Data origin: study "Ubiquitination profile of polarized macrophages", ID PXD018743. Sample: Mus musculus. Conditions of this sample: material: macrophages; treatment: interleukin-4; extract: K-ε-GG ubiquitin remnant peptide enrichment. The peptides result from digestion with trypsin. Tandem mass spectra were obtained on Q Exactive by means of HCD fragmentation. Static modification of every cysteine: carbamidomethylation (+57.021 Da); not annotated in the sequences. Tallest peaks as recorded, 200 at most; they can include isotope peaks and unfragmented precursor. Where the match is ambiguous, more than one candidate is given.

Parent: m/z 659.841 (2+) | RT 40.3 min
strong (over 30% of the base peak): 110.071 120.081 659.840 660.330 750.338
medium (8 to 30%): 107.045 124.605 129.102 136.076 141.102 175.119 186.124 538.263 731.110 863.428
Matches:
* NVK[+114.0429]LPDAYER (0.90)
Modified residues: a diglycine remnant of ubiquitin on K3; Theoretical neutral mass: 1317.6677 Da; Source protein: Glucose-6-phosphate 1-dehydrogenase X (G6pdx, Q00612); Residues: 430-439; Species: Mus musculus; Neutral mass: 1317.667 Da
Marked peaks: {"136.076": "imm(Y)", "175.119": "y1", "186.124": "a2", "538.263": "y4", "659.840": "parent^2+", "750.338": "y6", "863.428": "y7"}